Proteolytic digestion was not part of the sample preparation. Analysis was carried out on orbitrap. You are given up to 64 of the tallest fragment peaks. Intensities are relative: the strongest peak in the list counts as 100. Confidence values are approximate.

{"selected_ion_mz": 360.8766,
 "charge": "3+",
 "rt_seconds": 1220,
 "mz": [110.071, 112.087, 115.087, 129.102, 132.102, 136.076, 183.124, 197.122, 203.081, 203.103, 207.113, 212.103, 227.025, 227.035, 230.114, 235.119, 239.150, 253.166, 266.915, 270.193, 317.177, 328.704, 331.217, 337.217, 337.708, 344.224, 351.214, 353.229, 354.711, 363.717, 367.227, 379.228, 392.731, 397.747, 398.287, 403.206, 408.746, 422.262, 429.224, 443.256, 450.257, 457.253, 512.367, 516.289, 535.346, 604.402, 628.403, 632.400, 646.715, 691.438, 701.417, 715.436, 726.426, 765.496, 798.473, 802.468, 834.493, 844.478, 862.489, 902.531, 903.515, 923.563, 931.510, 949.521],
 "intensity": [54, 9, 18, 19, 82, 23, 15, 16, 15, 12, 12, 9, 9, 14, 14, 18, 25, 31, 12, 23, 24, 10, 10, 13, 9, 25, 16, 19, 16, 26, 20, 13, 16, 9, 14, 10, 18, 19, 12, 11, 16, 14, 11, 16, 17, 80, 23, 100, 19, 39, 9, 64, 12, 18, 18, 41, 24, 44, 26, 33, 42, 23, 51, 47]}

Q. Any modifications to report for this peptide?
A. None to report.

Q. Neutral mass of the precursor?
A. M = (m/z − 1.00728) × 3 = 1079.608 Da.

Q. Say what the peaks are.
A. {"y1": 132.10, "b2": 270.19, "b3": 398.29, "b5": 632.40, "b6++": 367.23, "b7": 862.49, "b8": 949.52, "b2-NH3": 253.17, "b6-H2O": 715.44, "b7-H2O": 844.48, "b8-H2O": 931.51, "a5": 604.40, "a7": 834.49, "imm(H)": 110.07, "imm(R-NH3)": 112.09}

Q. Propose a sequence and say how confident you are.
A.
  IRKPHTESL: very high, 99%

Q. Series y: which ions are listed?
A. y1.

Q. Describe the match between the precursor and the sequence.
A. m/z calculated: 360.8769. Resulting error: -0.7 ppm.

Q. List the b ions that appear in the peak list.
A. b2, b3, b5, b6, b7 and b8.